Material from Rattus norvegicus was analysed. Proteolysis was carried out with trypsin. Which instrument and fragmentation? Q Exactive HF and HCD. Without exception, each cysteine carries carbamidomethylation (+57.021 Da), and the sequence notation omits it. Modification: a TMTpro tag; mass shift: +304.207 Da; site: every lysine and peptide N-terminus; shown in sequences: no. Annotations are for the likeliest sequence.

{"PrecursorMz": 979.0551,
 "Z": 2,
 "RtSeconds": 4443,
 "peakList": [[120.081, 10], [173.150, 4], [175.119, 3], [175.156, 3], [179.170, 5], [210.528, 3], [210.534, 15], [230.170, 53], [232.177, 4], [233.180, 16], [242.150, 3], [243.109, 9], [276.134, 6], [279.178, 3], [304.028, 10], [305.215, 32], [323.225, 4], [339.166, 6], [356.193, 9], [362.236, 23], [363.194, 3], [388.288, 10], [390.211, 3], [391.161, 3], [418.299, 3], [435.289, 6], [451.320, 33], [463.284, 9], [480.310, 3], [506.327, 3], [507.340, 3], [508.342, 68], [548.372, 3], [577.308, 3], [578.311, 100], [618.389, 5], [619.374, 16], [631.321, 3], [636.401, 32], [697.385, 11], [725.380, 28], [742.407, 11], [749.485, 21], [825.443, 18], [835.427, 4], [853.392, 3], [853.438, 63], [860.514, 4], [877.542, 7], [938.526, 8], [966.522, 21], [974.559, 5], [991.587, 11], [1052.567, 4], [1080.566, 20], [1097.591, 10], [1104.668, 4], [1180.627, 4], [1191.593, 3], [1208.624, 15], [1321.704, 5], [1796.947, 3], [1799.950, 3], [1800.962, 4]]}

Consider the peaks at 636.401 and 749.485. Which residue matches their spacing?
A gap of 113.084 fits leucine or isoleucine (L/I), residue mass 113.084.

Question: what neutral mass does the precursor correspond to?
1956.096 Da, calculated as (m/z − 1.00728) × 2.

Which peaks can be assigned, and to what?
| m/z | ion |
|---|---|
| 451.320 | y1+ |
| 508.342 | y2+ |
| 636.401 | y3+ |
| 749.485 | y4+ |
| 877.542 | y5+ |
| 991.587 | y6+ |
| 1104.668 | y7+ |
| 362.236 | b1+ |
| 463.284 | b2+ |
| 578.311 | b3+ |
| 725.380 | b4+ |
| 853.438 | b5+ |
| 966.522 | b6+ |
| 1080.566 | b7+ |
| 1208.624 | b8+ |
| 1321.704 | b9+ |
| 618.389 | y3-H2O+ |
| 619.374 | y3-NH3+ |
| 860.514 | y5-NH3+ |
| 974.559 | y6-NH3+ |
| 835.427 | b5-H2O+ |
| 1191.593 | b8-NH3+ |
| 435.289 | a2+ |
| 697.385 | a4+ |
| 825.443 | a5+ |
| 938.526 | a6+ |
| 1052.567 | a7+ |
| 1180.627 | a8+ |
| 242.150 | int(QL) |
| 243.109 | int(NQ) |
| 276.134 | int(FQ) |
| 356.193 | int(QLN) |
| 391.161 | int(DFQ) |
| 120.081 | imm(F) |
| 305.215 | tag ion |

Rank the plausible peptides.
GTDFQLNQLQGK
Conf.: very high

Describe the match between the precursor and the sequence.
The deviation from the calculated m/z of 979.0536 is +1.6 ppm.